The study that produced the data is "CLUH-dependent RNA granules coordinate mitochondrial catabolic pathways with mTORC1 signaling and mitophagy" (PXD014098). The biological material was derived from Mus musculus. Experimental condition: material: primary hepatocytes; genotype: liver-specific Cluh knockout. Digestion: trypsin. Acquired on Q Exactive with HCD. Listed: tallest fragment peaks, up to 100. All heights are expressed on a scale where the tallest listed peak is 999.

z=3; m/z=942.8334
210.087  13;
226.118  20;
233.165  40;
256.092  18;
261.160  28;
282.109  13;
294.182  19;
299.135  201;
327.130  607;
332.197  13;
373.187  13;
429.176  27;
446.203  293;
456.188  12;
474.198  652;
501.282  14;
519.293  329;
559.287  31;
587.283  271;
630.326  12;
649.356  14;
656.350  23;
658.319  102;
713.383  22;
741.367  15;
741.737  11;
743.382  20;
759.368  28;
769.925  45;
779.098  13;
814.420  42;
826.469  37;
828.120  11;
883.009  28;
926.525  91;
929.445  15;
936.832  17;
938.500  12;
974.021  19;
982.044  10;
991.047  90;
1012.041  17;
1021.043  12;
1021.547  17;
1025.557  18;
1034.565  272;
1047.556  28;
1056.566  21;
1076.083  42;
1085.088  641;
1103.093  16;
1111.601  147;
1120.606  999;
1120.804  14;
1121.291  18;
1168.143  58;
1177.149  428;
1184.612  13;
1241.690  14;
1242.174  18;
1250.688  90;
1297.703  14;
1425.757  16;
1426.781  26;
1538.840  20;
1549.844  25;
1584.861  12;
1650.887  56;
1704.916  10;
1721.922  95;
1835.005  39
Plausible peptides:
  (-17.03)-QSGAFLATSESLILQLVRDASHPQFK [confident, 99%]
Modifications: cyclisation to pyroglutamate on the N-terminus | Monoisotopic mass: 2825.4712 Da | Precursor mass error: +2.5 ppm | Explained intensity: 92% | Source protein: Isochorismatase domain-containing protein 2A (Isoc2a, P85094) | Residues: 153-178 | Protein's organism: Mus musculus | Neutral mass: 2825.478 Da
Matched peaks: {"internal PQ": 226.118, "internal FL-CO": 233.165, "b3": 256.092, "internal FL": 261.160, "y2": 294.182, "a4": 299.135, "b4": 327.130, "internal AFL": 332.197, "internal PQF": 373.187, "a5": 446.203, "b5-H2O": 456.188, "b5": 474.198, "y4-H2O": 501.282, "y4": 519.293, "a6": 559.287, "b6": 587.283, "a7": 630.326, "y11++": 649.356, "y5": 656.350, "b7": 658.319, "y12++": 713.383, "y6": 743.382, "b8": 759.368, "y13++": 769.925, "y7": 814.420, "y14++": 826.469, "y15++": 883.009, "y16++": 926.525, "y8": 929.445, "parent-H2O+++": 936.832, "y17-H2O++": 982.044, "y17++": 991.047, "y18-H2O++": 1025.557, "y18++": 1034.565, "y19-H2O++": 1076.083, "y19++": 1085.088, "y20-H2O++": 1111.601, "y20++": 1120.606, "y21-H2O++": 1168.143, "y21++": 1177.149, "y10": 1184.612, "y22-NH3++": 1242.174, "y22++": 1250.688, "y11": 1297.703, "y12": 1425.757, "y13": 1538.840, "y16-NH3": 1835.005}